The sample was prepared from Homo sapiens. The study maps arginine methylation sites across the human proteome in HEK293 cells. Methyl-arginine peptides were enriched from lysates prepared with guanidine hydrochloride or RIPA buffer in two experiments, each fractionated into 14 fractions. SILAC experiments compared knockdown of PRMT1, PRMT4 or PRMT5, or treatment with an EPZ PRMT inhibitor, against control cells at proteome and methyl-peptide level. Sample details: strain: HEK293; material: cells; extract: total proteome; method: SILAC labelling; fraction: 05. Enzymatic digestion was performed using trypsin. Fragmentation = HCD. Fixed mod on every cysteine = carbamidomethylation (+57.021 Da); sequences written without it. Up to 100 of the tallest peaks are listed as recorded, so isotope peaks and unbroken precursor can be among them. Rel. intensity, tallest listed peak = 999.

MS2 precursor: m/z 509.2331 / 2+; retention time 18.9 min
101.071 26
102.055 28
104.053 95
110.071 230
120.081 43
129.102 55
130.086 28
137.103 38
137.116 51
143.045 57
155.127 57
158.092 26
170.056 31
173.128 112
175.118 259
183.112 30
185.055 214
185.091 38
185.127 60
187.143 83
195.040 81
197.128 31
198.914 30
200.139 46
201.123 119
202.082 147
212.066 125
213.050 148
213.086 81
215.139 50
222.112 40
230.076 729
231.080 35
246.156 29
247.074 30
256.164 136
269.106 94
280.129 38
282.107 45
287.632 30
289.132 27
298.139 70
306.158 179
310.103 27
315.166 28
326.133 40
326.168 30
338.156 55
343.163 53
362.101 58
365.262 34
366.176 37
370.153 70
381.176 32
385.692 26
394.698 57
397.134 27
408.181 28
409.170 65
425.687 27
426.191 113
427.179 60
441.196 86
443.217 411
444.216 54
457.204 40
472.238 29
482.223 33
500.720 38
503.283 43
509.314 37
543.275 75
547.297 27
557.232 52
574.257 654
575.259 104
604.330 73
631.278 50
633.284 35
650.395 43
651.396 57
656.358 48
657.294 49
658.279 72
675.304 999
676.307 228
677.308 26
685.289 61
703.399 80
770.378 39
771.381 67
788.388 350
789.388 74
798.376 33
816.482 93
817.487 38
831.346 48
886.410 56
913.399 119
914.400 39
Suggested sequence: DNLTMHMR (prob. 0.99)
Calculated monoisotopic mass: 1016.4532 Da; Precursor error: -1.5 ppm; Explained intensity: 63%; Backbone bonds with an ion: 6 of 7; Protein's organism: Homo sapiens; Measured neutral mass: 1016.452 Da; Order taken from the database: D1-N2
Marked peaks: 104.053 imm M; 110.071 imm H; 158.092 y1-NH3; 175.118 y1; 187.143 int LT-CO; 197.128 int LT-H2O; 202.082 a2; 212.066 b2-H2O; 213.050 b2-NH3; 215.139 int LT; 230.076 b2; 231.080 b2 M+1; 269.106 int MH; 287.632 y4^2; 289.132 y2-NH3; 306.158 y2; 315.166 a3; 326.133 b3-NH3; 338.156 y5^2; 343.163 b3; 370.153 int TMH; 385.692 y6-H2O^2; 394.698 y6^2; 427.179 b4-NH3; 443.217 y3; 444.216 y3 M+1; 500.720 prec-NH3^2; 557.232 b5-H2O; 574.257 y4; 575.259 y4 M+1; 657.294 y5-H2O; 658.279 y5-NH3; 675.304 y5; 676.307 y5 M+1; 677.308 y5 M+2; 770.378 y6-H2O; 788.388 y6; 789.388 y6 M+1